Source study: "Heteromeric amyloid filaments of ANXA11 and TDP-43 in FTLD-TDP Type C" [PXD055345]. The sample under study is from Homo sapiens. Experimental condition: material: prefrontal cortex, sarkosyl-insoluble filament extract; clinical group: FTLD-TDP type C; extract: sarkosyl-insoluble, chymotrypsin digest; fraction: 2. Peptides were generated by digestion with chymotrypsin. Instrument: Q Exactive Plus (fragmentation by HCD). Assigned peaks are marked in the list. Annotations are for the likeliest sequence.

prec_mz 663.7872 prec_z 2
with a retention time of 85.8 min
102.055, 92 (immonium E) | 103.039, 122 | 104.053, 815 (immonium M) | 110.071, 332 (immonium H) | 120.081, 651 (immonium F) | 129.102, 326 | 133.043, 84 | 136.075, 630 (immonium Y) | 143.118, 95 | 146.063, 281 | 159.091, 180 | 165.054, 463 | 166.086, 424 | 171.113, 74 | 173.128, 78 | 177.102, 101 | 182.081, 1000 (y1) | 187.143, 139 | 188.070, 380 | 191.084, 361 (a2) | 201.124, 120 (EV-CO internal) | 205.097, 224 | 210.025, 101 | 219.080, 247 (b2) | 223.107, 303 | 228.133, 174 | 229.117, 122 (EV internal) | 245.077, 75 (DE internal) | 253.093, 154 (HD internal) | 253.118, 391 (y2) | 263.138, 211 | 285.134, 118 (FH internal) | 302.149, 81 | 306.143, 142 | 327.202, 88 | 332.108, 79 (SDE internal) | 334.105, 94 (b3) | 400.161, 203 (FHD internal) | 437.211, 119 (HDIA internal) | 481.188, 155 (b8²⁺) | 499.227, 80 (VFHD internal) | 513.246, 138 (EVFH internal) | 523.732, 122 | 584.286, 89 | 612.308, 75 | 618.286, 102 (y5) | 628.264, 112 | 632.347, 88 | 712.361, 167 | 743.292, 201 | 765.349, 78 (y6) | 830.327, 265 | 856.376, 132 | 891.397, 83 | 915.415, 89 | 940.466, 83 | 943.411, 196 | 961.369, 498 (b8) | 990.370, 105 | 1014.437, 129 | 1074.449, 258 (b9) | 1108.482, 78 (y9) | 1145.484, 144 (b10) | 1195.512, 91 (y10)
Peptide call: MSDEVFHDIAY (99%)
PTMs: none; Molecular formula: C59H83N13O20S; Calculated mass: 1325.5598 Da; Mass error: +0.0 ppm; From protein: Electrogenic sodium bicarbonate cotransporter 1 (SLC4A4, Q9Y6R1); Species: Homo sapiens; Residues the ladder does not order: E4-V5, H7-D8